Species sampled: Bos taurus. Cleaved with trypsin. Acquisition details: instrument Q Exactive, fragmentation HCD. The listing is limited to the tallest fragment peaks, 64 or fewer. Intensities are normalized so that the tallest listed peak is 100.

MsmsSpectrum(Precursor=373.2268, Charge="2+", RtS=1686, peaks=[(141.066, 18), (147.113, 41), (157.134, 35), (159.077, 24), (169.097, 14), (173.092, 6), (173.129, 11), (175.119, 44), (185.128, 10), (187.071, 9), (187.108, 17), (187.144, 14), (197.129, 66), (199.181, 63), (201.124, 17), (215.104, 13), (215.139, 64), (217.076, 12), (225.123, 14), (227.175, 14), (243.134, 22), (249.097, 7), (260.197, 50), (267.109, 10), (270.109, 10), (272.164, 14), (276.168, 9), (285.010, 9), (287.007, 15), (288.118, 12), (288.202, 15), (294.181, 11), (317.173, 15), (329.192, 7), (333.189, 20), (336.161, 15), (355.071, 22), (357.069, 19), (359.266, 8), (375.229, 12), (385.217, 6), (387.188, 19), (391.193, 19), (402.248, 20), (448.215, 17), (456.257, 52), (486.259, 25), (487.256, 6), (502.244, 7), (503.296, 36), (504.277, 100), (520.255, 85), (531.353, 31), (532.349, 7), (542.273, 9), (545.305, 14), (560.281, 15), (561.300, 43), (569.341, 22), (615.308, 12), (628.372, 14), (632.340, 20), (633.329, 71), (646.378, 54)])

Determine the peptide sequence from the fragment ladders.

A neutral mass of 744.439 Da follows from the precursor at m/z 373.2268 with charge 2+.

The y series is read from the C-terminus and starts from water plus a proton (19.018):
y1 147.113: +128.095 = K
y2 260.197: +113.084 = L/I
y3 359.266: +99.069 = V
y5 531.353: +172.087 = a gap that fits A + T (order open)
y6 646.378: +115.025 = D
The whole peptide (MH+) lies 99.07 above the last y ion, matching V

Reading from the N-terminal end, the b series starts at a proton (1.007):
b2 215.104: +214.097 = a gap that fits D + V (order open)
b4 387.188: +172.084 = a gap that fits A + T (order open)
b5 486.259: +99.071 = V
Delta mass, final b ion to full peptide (MH+ minus water): 241.18 = a gap that fits K + L/I (order open)

Putting the steps together: VD[172.084]VLK. This is not a full sequence. L = Leu or Ile.

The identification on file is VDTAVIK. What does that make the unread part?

Gap 172.084 -> TA (172.085)
Peptide mass: 744.438 Da (calculated).

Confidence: 98%
Fragment matches:
| m/z | ion |
|---|---|
| 147.113 | y1 |
| 260.197 | y2 |
| 359.266 | y3 |
| 531.353 | y5 |
| 646.378 | y6 |
| 215.104 | b2 |
| 387.188 | b4 |
| 486.259 | b5 |
| 628.372 | y6-H2O |
| 187.108 | a2 |